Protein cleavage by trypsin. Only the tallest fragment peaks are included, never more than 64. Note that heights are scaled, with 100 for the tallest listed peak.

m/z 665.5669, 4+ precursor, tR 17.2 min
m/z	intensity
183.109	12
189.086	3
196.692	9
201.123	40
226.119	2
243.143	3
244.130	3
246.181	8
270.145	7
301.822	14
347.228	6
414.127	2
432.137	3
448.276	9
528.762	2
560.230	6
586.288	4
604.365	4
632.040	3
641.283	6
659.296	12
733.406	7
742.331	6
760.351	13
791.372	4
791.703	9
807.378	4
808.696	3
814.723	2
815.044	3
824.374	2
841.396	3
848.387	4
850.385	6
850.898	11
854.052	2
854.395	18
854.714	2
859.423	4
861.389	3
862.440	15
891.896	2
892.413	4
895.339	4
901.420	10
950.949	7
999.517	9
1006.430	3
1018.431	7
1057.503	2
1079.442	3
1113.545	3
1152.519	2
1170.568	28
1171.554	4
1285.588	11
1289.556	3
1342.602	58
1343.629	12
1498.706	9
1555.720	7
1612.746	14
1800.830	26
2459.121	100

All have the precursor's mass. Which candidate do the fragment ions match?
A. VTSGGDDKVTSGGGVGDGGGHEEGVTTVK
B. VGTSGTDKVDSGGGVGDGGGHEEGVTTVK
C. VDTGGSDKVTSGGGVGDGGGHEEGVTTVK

The answer is A.

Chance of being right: 0.99
Labelled peaks:
int(TS): 189.09
b(2): 201.12
int(DK): 244.13
y(2): 246.18
b(3)-H2O: 270.15
y(3): 347.23
y(4): 448.28
y(10)++: 528.76
y(6): 604.37
y(7): 733.41
b(8)-H2O: 742.33
b(8): 760.35
y(26)+++: 791.37
y(26)+++ iso1: 791.70
b(9)-H2O: 841.40
y(19)++: 850.39
y(28)+++: 854.05
b(9): 859.42
y(8): 862.44
y(20)-NH3++: 892.41
y(9): 999.52
y(11): 1113.55
y(12): 1170.57
y(13): 1285.59
y(14): 1342.60
y(16): 1498.71
y(17): 1555.72
y(18): 1612.75
y(20): 1800.83
y(27): 2459.12